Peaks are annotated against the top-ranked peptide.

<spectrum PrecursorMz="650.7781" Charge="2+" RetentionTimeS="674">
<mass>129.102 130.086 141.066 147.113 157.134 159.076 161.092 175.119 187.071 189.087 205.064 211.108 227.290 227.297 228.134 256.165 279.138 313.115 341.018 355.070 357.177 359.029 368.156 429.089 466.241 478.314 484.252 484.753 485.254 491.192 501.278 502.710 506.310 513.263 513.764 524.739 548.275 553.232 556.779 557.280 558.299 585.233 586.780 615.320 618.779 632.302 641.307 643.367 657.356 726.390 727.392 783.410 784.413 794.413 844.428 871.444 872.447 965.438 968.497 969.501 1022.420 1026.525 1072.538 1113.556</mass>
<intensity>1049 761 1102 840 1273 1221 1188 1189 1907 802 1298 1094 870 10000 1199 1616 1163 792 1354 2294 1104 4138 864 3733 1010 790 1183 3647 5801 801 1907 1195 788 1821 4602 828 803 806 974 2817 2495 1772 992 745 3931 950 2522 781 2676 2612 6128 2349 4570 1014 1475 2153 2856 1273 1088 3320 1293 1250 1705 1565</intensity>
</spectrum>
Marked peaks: y2 = 279.138, y8 = 965.438, b2 = 189.087, b6 2+ = 368.156, b9 = 1022.420, b10 2+ = 585.233, b9-H2O 2+ = 502.710, a2 = 161.092, p-CH4SO 2+ = 618.779
Interpretation: TSM[Oxidation]NERETGM[Oxidation]L
P(correct): 90%
Elemental formula: C49H85N15O22S2; Backbone bonds with an ion: 5 of 10; Source protein: Chemerin-like receptor 1 (CMKLR1, Q99788); Location: 363-373; Residues whose order the peaks leave open: T1-S2, N4-R6, E7-G9
Further peaks fit a co-eluting peptide: GESGPSGPAGPTGAR [z=2] - y1 = 175.119, b2 = 187.071, y5 = 501.278, y6 = 558.299, y8 = 726.390, y9 = 783.410

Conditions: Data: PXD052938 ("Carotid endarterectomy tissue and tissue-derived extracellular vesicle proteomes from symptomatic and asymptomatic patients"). This one is from Homo sapiens. Cleaved with trypsin. Fragmentation: HCD; instrument: Orbitrap Exploris 480.